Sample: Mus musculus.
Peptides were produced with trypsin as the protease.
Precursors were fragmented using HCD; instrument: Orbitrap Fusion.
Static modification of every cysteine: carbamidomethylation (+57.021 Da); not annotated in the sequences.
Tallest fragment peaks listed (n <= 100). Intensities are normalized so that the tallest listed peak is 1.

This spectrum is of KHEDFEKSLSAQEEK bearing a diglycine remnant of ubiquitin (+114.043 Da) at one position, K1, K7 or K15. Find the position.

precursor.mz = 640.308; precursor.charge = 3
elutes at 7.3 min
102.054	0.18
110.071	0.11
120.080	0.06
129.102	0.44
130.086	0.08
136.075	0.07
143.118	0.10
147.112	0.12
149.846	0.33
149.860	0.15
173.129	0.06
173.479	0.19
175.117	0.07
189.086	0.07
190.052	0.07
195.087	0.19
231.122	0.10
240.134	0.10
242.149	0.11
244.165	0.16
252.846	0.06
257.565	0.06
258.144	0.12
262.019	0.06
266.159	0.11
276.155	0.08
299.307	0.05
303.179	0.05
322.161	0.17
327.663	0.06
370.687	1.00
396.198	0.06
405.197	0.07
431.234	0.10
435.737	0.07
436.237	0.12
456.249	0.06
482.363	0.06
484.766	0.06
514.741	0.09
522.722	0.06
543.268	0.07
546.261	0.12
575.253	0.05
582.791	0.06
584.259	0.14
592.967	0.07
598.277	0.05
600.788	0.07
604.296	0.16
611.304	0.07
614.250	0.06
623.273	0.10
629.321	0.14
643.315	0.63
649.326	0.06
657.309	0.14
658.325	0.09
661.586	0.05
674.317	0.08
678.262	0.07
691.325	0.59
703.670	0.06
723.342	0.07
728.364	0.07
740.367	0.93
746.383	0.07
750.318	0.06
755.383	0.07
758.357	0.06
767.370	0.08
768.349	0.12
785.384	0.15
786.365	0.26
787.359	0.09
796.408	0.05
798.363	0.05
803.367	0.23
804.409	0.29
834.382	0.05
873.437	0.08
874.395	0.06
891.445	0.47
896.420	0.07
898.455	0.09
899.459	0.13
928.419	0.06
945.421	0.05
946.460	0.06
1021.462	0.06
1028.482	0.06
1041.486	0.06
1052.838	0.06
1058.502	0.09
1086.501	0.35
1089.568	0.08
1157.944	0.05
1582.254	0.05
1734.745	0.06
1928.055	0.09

The peptide is KHEDFEK(gg)SLSAQEEK, with the modification on K7. It is K7, and not K1, that fits b2 at 266.159 and b5 at 657.309. Ion evidence (y6 at 691.325, y7 at 804.409 and y8 at 891.445) fits K7, not K15.

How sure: very strong, 98%
Peak identities:
m/z 102.054: imm(E)
m/z 110.071: imm(H)
m/z 120.080: imm(F)
m/z 129.102: y1-H2O
m/z 130.086: y1-NH3
m/z 147.112: y1
m/z 258.144: y2-H2O
m/z 266.159: b2
m/z 276.155: y2
m/z 405.197: y3
m/z 514.741: b7++
m/z 604.296: y5
m/z 657.309: b5
m/z 658.325: b10++
m/z 691.325: y6
m/z 804.409: y7
m/z 873.437: y8-H2O
m/z 891.445: y8
m/z 1028.482: b7